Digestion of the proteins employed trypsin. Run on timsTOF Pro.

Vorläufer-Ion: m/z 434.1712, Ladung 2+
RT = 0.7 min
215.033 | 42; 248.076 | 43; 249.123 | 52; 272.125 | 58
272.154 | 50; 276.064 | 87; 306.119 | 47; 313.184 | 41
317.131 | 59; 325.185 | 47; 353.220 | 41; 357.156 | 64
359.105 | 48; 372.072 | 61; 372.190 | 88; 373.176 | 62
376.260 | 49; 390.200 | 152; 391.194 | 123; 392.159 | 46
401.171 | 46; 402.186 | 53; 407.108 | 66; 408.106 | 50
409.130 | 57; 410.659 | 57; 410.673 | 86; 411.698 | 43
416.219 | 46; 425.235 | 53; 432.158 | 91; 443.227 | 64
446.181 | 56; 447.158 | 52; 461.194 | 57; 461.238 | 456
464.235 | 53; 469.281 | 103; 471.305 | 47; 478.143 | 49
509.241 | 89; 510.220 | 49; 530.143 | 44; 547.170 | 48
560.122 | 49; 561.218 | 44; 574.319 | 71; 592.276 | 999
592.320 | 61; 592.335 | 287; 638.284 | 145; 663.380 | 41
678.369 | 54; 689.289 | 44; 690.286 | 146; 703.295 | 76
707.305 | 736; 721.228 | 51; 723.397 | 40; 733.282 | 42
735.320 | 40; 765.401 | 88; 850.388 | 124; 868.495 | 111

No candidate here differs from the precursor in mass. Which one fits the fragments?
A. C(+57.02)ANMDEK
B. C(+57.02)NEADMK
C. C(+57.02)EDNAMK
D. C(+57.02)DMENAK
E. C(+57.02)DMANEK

E. How many b and y ions match? 2 for A, 2 for B, 2 for C, 6 for D and 8 for E.

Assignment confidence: 98%
Ion assignments: 276.064 b2 | 317.131 int MAN | 372.190 y3-H2O | 373.176 y3-NH3 | 390.200 y3 | 407.108 b3 | 432.158 int DMAN | 443.227 y4-H2O | 461.238 y4 | 478.143 b4 | 592.276 y5 | 689.289 y6-H2O | 690.286 y6-NH3 | 707.305 y6 | 721.228 b6